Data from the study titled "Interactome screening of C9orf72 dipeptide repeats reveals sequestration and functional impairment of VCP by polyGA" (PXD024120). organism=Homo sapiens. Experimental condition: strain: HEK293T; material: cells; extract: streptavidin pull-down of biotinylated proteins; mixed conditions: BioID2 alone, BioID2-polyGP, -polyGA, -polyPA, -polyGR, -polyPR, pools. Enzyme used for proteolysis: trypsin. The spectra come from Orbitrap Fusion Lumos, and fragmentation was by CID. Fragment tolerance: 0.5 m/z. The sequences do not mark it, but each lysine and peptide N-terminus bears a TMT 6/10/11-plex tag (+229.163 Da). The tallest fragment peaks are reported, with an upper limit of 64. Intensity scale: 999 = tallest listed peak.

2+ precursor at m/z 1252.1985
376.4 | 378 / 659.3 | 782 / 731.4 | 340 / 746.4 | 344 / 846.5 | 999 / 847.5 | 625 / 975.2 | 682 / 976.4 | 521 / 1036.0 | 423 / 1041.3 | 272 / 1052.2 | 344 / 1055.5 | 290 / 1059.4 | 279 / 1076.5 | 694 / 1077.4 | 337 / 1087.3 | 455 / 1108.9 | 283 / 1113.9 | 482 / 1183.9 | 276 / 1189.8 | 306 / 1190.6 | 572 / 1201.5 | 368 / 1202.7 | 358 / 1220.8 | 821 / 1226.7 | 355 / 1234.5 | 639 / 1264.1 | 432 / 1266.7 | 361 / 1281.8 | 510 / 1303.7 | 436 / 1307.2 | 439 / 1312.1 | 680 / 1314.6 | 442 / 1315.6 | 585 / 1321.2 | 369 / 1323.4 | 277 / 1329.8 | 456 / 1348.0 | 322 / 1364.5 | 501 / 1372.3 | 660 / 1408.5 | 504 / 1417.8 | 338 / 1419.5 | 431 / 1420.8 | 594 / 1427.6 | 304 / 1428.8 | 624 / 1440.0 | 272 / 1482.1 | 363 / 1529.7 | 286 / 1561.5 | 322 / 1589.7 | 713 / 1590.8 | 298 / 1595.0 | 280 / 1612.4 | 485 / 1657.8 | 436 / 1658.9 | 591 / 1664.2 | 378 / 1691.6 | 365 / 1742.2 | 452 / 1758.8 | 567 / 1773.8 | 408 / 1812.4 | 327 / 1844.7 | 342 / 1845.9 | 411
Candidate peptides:
1. EQMIDLQNLLTTQSPSVK [0.98]
Modifications: only the fixed ones
Formula: C103[13C]8H189N25[15N]2O35S
Theoretical neutral mass: 2502.3769 Da
Error: +2.2 ppm
Cleavages seen: 9 of 17
Source protein: U3 small nucleolar RNA-associated protein 14 homolog A (UTP14A, Q9BVJ6)
Residues: 556-573
Ion assignments: 846.5 is b5; 659.3 is y4; 1076.5 is y8; 847.5 is b5 isotope; 1087.3 is b7; 1314.6 is b9; 1657.8 is y13; 1845.9 is b14 isotope; 376.4 is y1; 1201.5 is b8; 746.4 is y5; 1844.7 is b14; 731.4 is b4; 1077.4 is y8 isotope; 1189.8 is y9; 1427.6 is b10; 1059.4 is a7 or y8-NH3